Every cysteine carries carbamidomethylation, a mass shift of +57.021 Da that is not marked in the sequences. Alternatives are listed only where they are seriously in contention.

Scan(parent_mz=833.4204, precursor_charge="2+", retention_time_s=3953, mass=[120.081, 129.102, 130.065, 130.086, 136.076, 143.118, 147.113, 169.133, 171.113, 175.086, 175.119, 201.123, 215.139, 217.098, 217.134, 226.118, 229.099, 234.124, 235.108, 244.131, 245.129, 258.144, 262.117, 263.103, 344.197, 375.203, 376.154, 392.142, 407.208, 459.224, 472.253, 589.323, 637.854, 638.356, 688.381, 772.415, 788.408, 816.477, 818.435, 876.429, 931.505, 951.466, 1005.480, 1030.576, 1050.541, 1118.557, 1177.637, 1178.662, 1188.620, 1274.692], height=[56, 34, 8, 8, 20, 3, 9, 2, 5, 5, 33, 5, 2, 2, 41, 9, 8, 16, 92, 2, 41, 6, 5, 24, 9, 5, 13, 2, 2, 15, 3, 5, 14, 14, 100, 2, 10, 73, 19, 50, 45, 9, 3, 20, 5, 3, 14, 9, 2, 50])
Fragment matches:
y(1)	175.119
y(3)	407.208
y(6)	688.381
y(7)	816.477
y(8)	931.505
y(9)	1030.576
y(10)	1177.637
y(10)++	589.323
y(11)	1274.692
y(11)++	637.854
b(2)	263.103
b(3)	392.142
a(2)	235.108
internal LT	215.139
internal PF-CO	217.134
internal DK	244.131
internal PF	245.129
internal PFV	344.197
internal PFVD	459.224
immonium F	120.081
y(11)++ isotope	638.356
First choice: DFEPFVDKPALTMR
Conf.: 0.99
Molecular formula: C76H116N18O22S
Theoretical neutral mass: 1664.8232 Da
Intensity explained: 70%
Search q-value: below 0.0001
Stretches of unproven order: D1-F2, P9-L11, T12-M13

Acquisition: This one is from Arabidopsis thaliana. Sample conditions: strain: Col-0; material: roots; treatment: naphthyl acetic acid; dose: 5 µM; time: 3 days after treatment (17 days growth); medium: 0.3x Murashige and Skoog, 1% sucrose, liquid; extract: anti-GFP co-immunoprecipitation of crosslinked microsomes. Proteins were subjected to digestion with trypsin. The experiment used Q Exactive as its mass spectrometer.